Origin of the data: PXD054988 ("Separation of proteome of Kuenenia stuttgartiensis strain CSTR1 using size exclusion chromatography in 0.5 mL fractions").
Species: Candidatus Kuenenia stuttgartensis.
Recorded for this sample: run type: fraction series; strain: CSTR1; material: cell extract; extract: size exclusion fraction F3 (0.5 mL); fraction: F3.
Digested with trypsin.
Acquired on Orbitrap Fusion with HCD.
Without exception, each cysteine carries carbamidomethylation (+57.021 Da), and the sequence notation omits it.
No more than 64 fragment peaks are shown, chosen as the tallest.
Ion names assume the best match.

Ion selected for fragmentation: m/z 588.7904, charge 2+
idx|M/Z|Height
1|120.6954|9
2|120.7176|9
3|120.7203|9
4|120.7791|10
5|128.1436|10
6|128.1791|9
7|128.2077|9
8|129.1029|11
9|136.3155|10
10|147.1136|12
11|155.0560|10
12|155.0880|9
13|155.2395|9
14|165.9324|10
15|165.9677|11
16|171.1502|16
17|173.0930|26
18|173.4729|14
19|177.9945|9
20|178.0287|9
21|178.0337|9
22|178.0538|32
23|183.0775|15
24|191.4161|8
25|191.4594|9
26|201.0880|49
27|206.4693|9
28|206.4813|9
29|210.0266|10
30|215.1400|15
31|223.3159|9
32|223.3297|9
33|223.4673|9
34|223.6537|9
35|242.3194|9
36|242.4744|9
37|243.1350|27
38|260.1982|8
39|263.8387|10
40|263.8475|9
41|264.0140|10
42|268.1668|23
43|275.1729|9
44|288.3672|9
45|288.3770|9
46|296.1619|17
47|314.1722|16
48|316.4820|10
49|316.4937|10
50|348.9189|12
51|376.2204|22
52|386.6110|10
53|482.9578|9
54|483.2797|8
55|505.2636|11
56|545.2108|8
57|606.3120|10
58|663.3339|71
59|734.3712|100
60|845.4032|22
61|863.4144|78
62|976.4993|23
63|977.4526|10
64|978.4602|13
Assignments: y1 147.1136 | y3 275.1729 | y4 376.2204 | y5 505.2636 | y6 606.3120 | y7 663.3339 | y8 734.3712 | y9 863.4144 | y10 976.4993 | b2 201.0880 | b3 314.1722 | y1-18 129.1029 | y9-18 845.4032 | b2-18 183.0775 | b3-18 296.1619 | a2 173.0930 | IE-28 internal 215.1400 | IE internal 243.1350
Suggested sequence: EAIEAGTETGAK 99%
Modifications: none
Monoisotopic mass: 1175.5670 Da
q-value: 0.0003
Protein: Adenylate kinase (adk, Q1Q156)
Species: Kuenenia stuttgartiensis
Observed mass: 1175.566 Da
Stretches of unproven order: E1-A2, G10-A11